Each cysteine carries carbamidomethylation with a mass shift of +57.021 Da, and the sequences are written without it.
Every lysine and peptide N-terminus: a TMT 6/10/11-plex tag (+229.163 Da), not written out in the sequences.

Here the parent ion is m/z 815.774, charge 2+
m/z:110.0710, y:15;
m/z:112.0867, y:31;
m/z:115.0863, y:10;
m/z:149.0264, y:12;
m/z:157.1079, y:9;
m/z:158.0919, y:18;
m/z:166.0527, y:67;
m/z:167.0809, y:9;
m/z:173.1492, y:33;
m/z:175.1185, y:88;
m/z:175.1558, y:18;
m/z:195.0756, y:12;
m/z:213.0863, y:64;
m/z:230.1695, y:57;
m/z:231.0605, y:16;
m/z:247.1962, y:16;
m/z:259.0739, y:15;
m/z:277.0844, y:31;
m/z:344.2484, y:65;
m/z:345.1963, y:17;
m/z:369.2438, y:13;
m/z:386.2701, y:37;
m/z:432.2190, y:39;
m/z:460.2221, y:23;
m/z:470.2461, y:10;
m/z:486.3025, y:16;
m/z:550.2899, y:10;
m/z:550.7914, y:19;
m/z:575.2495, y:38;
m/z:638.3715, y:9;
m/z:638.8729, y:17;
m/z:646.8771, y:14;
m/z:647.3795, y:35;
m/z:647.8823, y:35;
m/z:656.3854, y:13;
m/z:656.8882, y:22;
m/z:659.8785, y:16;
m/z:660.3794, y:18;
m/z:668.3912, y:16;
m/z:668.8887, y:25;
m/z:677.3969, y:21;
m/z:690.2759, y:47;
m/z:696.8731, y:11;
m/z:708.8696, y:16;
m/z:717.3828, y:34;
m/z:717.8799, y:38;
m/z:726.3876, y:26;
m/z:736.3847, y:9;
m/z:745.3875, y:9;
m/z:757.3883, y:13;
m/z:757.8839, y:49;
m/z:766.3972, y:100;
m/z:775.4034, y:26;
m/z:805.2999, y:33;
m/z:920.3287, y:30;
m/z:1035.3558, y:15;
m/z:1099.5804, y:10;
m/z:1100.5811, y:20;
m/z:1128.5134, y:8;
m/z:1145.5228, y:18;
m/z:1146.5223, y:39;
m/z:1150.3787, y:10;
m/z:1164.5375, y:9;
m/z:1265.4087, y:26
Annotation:
166.0527: y1
345.1963: b1
460.2221: b2
575.2495: b3
690.2759: b4
805.2999: b5
920.3287: b6
1035.3558: b7
1150.3787: b8
1265.4087: b9
277.0844: y2-H2O
230.1695: intact tag
Putative peptide: DDDDDDDDDAEM[Oxidation] (0.99)
Elemental formula: C57[13C]4H88N13[15N]O36S; Calculated mass: 1629.5311 Da; Share of listed intensity explained: 24%; Cleavages seen: 10 of 11; Source protein: UPF0688 protein C1orf174 (C1orf174, Q8IYL3); Protein positions: 232-243

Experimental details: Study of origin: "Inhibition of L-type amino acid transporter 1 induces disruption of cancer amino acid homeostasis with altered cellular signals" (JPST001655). Organism of origin: Homo sapiens. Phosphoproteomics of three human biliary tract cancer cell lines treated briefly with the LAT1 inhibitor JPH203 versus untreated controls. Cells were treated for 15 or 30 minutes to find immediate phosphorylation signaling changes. Tryptic phosphopeptides enriched by Fe(III)-IMAC, TMT 10-plex labeled, mixed, high pH C18 fractionated; nano LC-MS/MS on Q Exactive, MS2-based TMT quantitation. Experimental condition: material: biliary tract cancer cells; strain: KKU-100; time: 15 min; extract: Fe(III)-IMAC phosphopeptide enrichment. Digest: trypsin. Data were collected on Q Exactive.